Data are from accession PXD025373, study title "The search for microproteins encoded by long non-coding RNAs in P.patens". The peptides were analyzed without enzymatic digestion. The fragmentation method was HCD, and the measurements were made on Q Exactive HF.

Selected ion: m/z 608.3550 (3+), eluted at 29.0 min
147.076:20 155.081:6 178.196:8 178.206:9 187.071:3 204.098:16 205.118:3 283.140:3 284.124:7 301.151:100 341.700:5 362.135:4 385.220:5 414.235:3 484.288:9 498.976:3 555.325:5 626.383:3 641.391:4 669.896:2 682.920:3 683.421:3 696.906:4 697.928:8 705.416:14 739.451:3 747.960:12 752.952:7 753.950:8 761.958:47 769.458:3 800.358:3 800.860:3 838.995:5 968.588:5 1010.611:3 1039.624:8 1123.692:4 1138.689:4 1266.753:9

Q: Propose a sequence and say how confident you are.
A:
- GAKGAVAKAGAKIQSALPGQ (firm, 99%)

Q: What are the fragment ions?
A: y_1+ at 147.076; int PG at 155.081; y_2-NH3+ at 187.071; y_2+ at 204.098; y_3-H2O+ at 283.140; y_3-NH3+ at 284.124; y_3+ at 301.151; b_5+ at 385.220; y_4+ at 414.235; b_6+ at 484.288; b_7+ at 555.325; b_14++ at 626.383; b_15++ at 669.896; b_8+ at 683.421; b_16-NH3++ at 696.906; b_16++ at 705.416; b_17-H2O++ at 752.952; b_17++ at 761.958; b_19++ at 838.995; b_12+ at 1010.611; b_13+ at 1123.692